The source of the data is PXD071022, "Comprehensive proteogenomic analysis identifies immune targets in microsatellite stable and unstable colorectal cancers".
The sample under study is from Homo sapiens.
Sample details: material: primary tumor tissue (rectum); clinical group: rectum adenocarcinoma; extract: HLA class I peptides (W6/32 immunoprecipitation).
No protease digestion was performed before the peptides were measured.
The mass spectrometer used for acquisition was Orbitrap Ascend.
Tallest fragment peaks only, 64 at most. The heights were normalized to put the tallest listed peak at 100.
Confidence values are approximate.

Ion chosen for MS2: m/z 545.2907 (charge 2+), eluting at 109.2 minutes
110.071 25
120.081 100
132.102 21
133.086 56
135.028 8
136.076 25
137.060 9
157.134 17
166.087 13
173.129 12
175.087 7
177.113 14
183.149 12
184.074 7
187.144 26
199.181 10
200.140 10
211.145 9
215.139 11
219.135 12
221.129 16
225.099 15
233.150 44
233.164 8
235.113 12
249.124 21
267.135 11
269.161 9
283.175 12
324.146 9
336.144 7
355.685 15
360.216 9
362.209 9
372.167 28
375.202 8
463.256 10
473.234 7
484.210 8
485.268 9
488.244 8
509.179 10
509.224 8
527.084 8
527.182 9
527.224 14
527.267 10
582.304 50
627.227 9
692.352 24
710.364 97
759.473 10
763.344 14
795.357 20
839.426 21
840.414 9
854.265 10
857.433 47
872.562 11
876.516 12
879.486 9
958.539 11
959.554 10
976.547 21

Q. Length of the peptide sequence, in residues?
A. 9 residues in total.

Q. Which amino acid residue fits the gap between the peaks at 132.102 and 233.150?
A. Gap 101.048: threonine (T), residue mass 101.048.

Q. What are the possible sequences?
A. HSFPLQFTL - very high

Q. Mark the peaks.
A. {"Imm-H": 110.071, "Imm-F": 120.081, "y1": 132.102, "PL-CO internal": 183.149, "PL internal": 211.145, "y2-H2O": 215.139, "FT-CO internal": 221.129, "b2": 225.099, "y2": 233.150, "b4^2": 235.113, "FT internal": 249.124, "b6^2": 355.685, "y3-H2O": 362.209, "b3": 372.167, "b5": 582.304, "b6-H2O": 692.352, "b6": 710.364, "b7-H2O": 839.426, "b7": 857.433}